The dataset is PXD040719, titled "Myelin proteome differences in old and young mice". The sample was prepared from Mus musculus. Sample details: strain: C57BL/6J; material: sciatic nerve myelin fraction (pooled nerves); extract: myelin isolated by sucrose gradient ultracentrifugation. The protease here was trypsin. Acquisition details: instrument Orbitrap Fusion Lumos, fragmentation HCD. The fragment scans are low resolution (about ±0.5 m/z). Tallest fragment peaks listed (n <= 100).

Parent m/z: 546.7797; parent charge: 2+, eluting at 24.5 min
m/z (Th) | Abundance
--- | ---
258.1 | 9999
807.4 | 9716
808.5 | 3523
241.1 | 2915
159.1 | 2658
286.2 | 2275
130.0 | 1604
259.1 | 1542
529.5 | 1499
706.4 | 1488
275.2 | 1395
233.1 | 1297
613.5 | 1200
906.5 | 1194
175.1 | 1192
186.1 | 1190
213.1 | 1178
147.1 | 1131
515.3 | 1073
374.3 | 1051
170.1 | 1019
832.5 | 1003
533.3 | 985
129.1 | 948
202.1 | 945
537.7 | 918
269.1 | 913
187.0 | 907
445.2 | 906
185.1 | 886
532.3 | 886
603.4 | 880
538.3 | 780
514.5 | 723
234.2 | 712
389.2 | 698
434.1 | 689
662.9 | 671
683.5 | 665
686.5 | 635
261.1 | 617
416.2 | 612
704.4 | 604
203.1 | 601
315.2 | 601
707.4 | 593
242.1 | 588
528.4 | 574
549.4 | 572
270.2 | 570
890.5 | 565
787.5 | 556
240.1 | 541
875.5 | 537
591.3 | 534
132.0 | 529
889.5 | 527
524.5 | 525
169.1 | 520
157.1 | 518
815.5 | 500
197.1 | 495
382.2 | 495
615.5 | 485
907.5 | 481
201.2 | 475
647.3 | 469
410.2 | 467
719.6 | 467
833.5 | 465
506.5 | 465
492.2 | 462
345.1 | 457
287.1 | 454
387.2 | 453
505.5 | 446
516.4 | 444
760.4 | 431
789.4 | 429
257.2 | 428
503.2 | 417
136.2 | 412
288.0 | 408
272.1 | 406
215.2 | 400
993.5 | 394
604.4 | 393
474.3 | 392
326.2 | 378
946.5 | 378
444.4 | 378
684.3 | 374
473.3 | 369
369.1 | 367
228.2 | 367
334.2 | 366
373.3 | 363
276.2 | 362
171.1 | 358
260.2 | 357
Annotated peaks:
147.1 y(1)
275.2 y(2)
374.3 y(3)
445.2 y(4)
532.3 y(5)
603.4 y(6)
706.4 y(7)
807.4 y(8)
906.5 y(9)
286.2 b(2)
387.2 b(3)
946.5 b(9)
129.1 y(1)-H2O
130.0 y(1)-NH3
257.2 y(2)-H2O
515.3 y(5)-NH3
789.4 y(8)-H2O
889.5 y(9)-NH3
269.1 b(2)-NH3
369.1 b(3)-H2O
258.1 a(2)
537.7 prec-H2O^2
516.4 y(5)-NH3 13C
604.4 y(6) 13C
707.4 y(7) 13C
808.5 y(8) 13C
907.5 y(9) 13C
Ranking:
1) WVTCASAVQK: very high, 99%
Modifications: none
Precursor error: +1.4 ppm
Backbone bonds with an ion: 9 of 9
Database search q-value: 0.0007
Organism: Mus musculus
Observed mass: 1091.545 Da
Order not shown by the fragments: none